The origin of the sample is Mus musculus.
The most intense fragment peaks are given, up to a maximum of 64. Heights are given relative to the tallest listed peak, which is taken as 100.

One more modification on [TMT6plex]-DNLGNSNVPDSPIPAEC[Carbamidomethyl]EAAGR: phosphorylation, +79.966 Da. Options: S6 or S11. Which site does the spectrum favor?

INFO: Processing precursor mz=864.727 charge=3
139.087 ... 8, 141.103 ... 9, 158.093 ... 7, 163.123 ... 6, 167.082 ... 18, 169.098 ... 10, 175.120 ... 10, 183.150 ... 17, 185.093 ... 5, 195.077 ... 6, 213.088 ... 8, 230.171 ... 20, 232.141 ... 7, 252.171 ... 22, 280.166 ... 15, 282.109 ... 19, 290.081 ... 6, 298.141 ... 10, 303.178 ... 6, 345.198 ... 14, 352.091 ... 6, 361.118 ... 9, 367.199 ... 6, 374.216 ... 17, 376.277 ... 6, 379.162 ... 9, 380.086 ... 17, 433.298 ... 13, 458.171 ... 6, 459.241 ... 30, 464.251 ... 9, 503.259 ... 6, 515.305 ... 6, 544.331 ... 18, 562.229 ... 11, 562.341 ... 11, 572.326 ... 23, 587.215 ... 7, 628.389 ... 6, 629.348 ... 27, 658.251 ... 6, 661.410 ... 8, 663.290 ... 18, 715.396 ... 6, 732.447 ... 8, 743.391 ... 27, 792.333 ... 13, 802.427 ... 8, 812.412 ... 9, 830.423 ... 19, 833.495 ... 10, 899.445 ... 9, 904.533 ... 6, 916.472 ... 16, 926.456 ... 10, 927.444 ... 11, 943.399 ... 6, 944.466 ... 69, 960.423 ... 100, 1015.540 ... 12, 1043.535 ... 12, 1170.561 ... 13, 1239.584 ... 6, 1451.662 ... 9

What is seen for b6 at 830.423, b7 at 944.466 and b8 at 1043.535 fits S11 and does not fit S6. Assigned site S11: [TMT6plex]-DNLGNSNVPDS[Phospho]PIPAEC[Carbamidomethyl]EAAGR.

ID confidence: almost certain, 99%
Fragment ions: 960.423 y9, 944.466 b7, 459.241 b2, 743.391 b5, 629.348 b4, 572.326 b3, 230.171 intact tag, 830.423 b6, 544.331 a3, 663.290 y6, 374.216 y4, 380.086 int(PDS[Phospho]), 916.472 a7, 345.198 b1, 792.333 y7, 1170.561 y11, 1015.540 a8, 1043.535 b8, 927.444 b7-NH3, 169.098 int(PA), 926.456 b7-H2O, 298.141 int(PAE), 175.120 y1, 141.103 int(PA-CO), 812.412 b6-H2O, 361.118 int(AEC[Carbamidomethyl]), 1451.662 y14-H3PO4, 213.088 int(PD), 802.427 a6, 587.215 int(PAEC[Carbamidomethyl]E), 158.093 y1-NH3, 232.141 y2, 658.251 int(PAEC[Carbamidomethyl]EA), 303.178 y3, 715.396 a5, 503.259 y5, 290.081 int(EC[Carbamidomethyl]), 1239.584 y12-H3PO4, 458.171 int(PAEC[Carbamidomethyl]), 943.399 y9-NH3, 185.093 int(PD-CO)